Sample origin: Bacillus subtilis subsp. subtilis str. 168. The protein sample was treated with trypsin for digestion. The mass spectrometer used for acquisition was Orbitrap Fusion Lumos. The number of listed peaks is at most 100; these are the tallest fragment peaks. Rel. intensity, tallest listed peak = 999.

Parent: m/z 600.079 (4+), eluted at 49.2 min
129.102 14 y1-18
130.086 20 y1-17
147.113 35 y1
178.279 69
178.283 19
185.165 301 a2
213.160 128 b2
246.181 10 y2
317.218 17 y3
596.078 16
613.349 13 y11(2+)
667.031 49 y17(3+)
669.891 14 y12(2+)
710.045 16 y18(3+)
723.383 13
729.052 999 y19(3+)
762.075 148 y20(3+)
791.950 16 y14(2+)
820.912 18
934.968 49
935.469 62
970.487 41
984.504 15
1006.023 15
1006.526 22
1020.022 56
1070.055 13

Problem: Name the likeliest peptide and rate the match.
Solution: LVGEMREPFLQRPLGELDAVK (confidence 99%)

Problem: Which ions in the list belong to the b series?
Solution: b2.